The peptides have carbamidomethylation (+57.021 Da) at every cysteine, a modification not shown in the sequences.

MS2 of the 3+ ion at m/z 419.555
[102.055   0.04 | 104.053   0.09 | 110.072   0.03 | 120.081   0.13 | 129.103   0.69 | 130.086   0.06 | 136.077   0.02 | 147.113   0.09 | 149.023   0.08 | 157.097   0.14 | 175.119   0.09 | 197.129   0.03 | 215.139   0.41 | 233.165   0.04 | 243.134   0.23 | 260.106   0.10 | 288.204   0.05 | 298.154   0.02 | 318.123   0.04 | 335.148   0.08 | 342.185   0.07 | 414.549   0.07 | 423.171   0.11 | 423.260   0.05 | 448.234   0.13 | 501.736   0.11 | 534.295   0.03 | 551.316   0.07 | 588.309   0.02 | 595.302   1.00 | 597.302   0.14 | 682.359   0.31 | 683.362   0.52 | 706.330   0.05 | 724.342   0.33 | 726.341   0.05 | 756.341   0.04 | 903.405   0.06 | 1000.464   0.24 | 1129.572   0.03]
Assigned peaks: 102.055 = immonium E, 110.072 = immonium H, 120.081 = immonium F, 129.103 = b2^2+, 175.119 = y1, 756.341 = y5, 903.405 = y6, 1000.464 = y7
Match: KKPFEEHWR
Probability: 0.98
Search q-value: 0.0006 | Protein's organism: Drosophila melanogaster | Residues whose order the peaks leave open: E5-W8

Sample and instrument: The sample is from Drosophila melanogaster. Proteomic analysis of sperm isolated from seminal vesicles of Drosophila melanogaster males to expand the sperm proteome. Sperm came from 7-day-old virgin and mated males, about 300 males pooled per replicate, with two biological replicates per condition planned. Experimental condition: strain: w1118; material: sperm from seminal vesicles; time: 7 days old; medium: cornmeal medium. Protein cleavage by trypsin. Instrument | Q Exactive.